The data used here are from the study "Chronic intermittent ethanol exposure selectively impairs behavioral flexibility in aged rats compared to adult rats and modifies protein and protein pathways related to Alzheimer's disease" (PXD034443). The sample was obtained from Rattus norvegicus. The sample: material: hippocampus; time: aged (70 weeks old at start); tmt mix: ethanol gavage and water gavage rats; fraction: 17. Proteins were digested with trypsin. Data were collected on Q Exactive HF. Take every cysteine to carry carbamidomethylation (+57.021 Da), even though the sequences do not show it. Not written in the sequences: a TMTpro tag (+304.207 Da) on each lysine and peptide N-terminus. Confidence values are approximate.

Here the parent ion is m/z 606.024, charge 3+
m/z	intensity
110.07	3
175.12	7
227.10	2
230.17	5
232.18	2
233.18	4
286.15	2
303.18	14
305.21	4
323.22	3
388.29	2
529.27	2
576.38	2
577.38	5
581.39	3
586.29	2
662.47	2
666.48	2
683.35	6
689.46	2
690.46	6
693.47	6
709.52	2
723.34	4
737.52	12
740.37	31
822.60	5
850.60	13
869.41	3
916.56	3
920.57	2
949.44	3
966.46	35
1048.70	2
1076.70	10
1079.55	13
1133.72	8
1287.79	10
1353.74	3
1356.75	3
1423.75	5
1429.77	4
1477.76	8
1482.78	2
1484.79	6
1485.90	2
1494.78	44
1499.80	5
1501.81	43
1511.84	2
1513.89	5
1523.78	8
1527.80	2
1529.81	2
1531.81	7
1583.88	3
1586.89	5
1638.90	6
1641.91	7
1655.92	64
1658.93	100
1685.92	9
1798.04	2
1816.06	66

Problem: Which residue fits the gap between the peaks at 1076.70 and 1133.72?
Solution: Delta = 57.02; match: glycine (G) (residue mass 57.02).

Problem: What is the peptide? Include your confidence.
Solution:
1. KLPEGPGPEQR (confidence 0.99)

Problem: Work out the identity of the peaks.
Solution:
precursor: 1816.06
y9: 966.46
y7: 740.37
y2: 303.18
b2: 850.60
y10: 1079.55
b1: 737.52
b4: 1076.70
b7: 1287.79
b5: 1133.72
y1: 175.12
y6: 683.35
b9: 1513.89
a2: 822.60
intact tag: 305.21
y7-NH3: 723.34
y8: 869.41
y9-NH3: 949.44
a9: 1485.90
a1: 709.52
y4: 529.27
y5: 586.29
a4: 1048.70
y2-NH3: 286.15

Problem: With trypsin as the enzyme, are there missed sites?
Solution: The peptide has 1, after K1.

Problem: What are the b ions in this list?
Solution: b1, b2, b4, b5, b7 and b9.

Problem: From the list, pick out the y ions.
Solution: y1, y2, y4, y5, y6, y7, y8, y9 and y10.